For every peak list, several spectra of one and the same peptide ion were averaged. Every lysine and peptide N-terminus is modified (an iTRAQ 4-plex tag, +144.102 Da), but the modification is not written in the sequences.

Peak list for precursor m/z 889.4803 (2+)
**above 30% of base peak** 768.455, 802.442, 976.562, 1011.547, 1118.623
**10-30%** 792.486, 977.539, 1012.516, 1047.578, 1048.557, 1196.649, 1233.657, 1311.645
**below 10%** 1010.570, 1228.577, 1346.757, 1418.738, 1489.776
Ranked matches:
1. TDALDAAGNTTAAIGK 90%
Modified residues: only the fixed ones
Formula: C69[13C]6H128N20[15N]2O27
Calculated mass: 1776.9461 Da
Backbone bonds with an ion: 5 of 15
Protein match: Pyrophosphate-energized vacuolar membrane proton pump 1 (AVP1, P31414)
Protein's organism: Arabidopsis thaliana
Residues whose order the peaks leave open: T1-A3, G8-K16
Peak identities: 976.562: y9; 1047.578: y10; 1118.623: y11; 1233.657: y12; 1346.757: y13; 1228.577: b12-H2O

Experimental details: The specimen is from Arabidopsis thaliana. Note that fragmentation was by CID.